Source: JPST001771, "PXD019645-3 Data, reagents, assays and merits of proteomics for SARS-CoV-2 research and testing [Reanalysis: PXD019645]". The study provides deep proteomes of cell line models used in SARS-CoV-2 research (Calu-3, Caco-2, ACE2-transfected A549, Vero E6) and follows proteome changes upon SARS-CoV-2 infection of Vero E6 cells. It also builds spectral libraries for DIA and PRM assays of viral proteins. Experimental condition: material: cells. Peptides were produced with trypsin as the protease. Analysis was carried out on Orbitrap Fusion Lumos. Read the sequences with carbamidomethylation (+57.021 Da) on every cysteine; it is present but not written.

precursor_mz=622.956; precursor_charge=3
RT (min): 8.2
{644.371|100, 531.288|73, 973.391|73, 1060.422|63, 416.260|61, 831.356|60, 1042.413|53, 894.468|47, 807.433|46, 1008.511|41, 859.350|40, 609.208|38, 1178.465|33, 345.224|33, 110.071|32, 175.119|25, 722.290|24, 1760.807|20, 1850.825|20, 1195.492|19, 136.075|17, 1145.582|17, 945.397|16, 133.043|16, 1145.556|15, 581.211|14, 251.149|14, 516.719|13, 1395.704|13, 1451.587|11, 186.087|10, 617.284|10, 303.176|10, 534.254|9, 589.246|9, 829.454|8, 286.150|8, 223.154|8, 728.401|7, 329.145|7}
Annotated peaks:
* 175.119 = y1+ +R
* 303.176 = y2+ +Q
* 416.260 = y3+ +L
* 531.288 = y4+ +D
* 644.371 = y5+ +L
* 807.433 = y6+ +Y
* 894.468 = y7+ +S
* 1008.511 = y8+ +N
* 1395.704 = y11+ +HLH
* 609.208 = b5+
* 722.290 = b6+ +L
* 859.350 = b7+ +H
* 973.391 = b8+ +N
* 1060.422 = b9+ +S
* 1451.587 = b12+ +YLD
* 286.150 = y2-NH3+
* 1042.413 = b9-H2O+
* 581.211 = a5+
* 831.356 = a7+
* 945.397 = a8+
* 617.284 = prec-NH3+++
* 223.154 = HL-CO internal
* 251.149 = HL internal
* 110.071 = immonium H
* 133.043 = immonium C(cam)
* 136.075 = immonium Y
Match: (-17.03)-QEACHLHNSYLDLQR, 99%
Mods: cyclisation to pyroglutamate on the N-terminus
Explained intensity: 80%
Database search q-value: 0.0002
Measured neutral mass: 1865.846 Da
Order taken from the database: Q1-C4